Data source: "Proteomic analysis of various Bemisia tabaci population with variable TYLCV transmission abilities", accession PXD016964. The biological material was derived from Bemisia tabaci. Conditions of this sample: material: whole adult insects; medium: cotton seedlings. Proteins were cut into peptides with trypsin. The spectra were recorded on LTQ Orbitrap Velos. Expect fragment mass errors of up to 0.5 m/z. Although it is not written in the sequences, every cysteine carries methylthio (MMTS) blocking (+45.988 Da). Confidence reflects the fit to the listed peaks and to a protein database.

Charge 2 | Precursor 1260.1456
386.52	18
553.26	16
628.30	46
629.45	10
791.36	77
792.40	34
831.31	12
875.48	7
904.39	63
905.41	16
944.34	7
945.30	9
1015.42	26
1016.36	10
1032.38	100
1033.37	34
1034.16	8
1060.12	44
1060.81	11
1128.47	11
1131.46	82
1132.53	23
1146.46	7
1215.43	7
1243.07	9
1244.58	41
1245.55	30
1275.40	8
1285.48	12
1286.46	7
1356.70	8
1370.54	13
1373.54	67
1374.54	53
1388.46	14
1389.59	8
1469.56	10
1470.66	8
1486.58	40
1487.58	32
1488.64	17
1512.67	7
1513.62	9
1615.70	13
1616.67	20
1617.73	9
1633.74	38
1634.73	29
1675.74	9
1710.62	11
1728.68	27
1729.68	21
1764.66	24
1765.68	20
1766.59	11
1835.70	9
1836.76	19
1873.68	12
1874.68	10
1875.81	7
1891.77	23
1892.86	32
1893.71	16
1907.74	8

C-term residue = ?
Residue: arginine (R).

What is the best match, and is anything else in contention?
AISEPDAAMFLEIVQLYLENPR [99%]

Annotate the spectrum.
y5 (628.30) | y6 (791.36) | y7 (904.39) | y8 (1032.38) | y9 (1131.46) | y10 (1244.58) | y11 (1373.54) | y12 (1486.58) | y13 (1633.74) | y14 (1764.66) | y15 (1835.70) | y18^2+ (1060.12) | b11 (1146.46) | b12 (1275.40) | b13 (1388.46) | b15 (1615.70) | b16 (1728.68) | b17 (1891.77) | y13-NH3 (1616.67) | y21-H2O^2+ (1215.43) | b11-H2O (1128.47) | b13-H2O (1370.54) | b14-H2O (1469.56) | y8-NH3 or b10-H2O (1015.42) | y5 isotope (629.45) | y6 isotope (792.40) | y7 isotope (905.41) | y9 isotope (1132.53) | y10 isotope (1245.55) | y11 isotope (1374.54) | b13 isotope (1389.59) | b14-H2O isotope (1470.66) | y13-NH3 isotope (1617.73) | y13 isotope (1634.73) | b16 isotope (1729.68) | y14 isotope (1765.68) | b17 isotope (1892.86)

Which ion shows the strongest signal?
The ion observed at m/z 1032.38 is y8. It represents the last 8 residues (QLYLENPR), charge 1+.

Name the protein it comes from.
Dihydrolipoamide acetyltransferase component of pyruvate dehydrogenase complex (BEMITA_LOCUS6064, A0A9P0F0P6), residues 671 to 692; number of other genes with the same peptide: 1.